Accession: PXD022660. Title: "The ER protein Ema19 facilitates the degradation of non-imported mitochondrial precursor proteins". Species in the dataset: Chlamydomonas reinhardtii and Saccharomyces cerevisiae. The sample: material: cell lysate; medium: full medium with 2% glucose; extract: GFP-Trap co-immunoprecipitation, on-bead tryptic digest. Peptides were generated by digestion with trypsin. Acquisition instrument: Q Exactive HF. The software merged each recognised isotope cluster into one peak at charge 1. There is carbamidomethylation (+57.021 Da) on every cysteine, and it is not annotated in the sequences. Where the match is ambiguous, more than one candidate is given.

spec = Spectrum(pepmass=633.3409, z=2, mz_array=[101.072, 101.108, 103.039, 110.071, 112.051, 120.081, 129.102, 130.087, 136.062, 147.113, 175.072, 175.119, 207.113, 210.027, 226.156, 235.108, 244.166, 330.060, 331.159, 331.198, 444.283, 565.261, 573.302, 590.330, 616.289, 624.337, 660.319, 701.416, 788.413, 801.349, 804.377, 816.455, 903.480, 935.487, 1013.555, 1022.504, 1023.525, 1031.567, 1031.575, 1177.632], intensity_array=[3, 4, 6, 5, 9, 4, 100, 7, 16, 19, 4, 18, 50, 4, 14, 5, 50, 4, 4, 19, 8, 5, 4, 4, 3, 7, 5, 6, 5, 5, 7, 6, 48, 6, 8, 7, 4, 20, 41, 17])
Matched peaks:
101.108  immonium K
120.081  immonium F
129.102  y1-H2O
130.087  y1-NH3
147.113  y1
207.113  a2
226.156  y2-H2O
235.108  b2
244.166  y2
331.159  KSD internal
331.198  y3
444.283  y4
565.261  b5
624.337  parent-H2O^2+
701.416  y6
816.455  y7
903.480  y8
935.487  b8
1013.555  y9-H2O
1031.575  y9
Rank 1: SFKSDKEISPK, probability 99%
Molecular formula: C56H92N14O19; Calculated monoisotopic mass: 1264.6663 Da; Precursor mass error: +0.7 ppm; Share of listed intensity explained: 73%; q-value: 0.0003; From protein: Eukaryotic translation initiation factor 2 subunit gamma (GCD11, P32481); Residues: 163-173; Organism: Saccharomyces cerevisiae; Order taken from the database: S1-F2, K6-E7